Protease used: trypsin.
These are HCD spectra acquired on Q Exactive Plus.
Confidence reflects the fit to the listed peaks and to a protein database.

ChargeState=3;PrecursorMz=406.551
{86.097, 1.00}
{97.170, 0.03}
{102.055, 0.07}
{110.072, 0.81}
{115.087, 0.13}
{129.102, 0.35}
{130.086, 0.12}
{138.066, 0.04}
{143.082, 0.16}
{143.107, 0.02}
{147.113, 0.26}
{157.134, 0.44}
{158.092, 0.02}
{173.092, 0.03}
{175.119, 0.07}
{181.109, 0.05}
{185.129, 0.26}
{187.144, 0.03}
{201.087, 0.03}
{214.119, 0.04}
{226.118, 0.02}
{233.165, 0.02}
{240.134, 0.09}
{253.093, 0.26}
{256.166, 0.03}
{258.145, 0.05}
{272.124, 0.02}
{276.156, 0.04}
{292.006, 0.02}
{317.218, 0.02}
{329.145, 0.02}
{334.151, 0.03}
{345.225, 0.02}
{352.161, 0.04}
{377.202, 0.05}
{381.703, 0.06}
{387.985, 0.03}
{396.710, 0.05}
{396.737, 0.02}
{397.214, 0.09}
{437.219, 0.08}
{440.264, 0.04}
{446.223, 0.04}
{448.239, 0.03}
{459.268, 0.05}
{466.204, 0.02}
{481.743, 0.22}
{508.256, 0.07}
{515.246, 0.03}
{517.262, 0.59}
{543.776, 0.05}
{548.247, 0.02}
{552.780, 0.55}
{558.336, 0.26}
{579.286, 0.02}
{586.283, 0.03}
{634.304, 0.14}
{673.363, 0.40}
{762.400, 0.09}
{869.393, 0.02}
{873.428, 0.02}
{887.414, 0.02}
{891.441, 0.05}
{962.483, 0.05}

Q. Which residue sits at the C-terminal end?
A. Lysine, written K.

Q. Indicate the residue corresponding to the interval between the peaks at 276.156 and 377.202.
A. Gap: 101.046 | Match: threonine (T) | Residue mass: 101.048

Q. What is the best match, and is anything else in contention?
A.
1. LAAAEKDAATEK, probability 0.99

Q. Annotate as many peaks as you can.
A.
* 86.097 = imm. L/I
* 517.262 = y10^2+
* 552.780 = y11^2+
* 157.134 = a2
* 129.102 = y1-18
* 147.113 = y1
* 185.129 = b2
* 481.743 = y9^2+
* 143.082 = int(AA)
* 634.304 = y6
* 115.087 = int(AA-28)
* 130.086 = y1-17
* 762.400 = y7
* 437.219 = y8-18^2+
* 102.055 = imm. E
* 508.256 = y10-18^2+
* 381.703 = y7^2+
* 543.776 = y11-18^2+
* 891.441 = y8
* 377.202 = y3
* 962.483 = y9
* 258.145 = y2-18
* 446.223 = y8^2+
* 276.156 = y2
* 214.119 = int(AAA)
* 448.239 = y4
* 173.092 = int(AT)
* 201.087 = int(AE)
* 256.166 = b3
* 272.124 = int(AAE)
* 873.428 = y8-18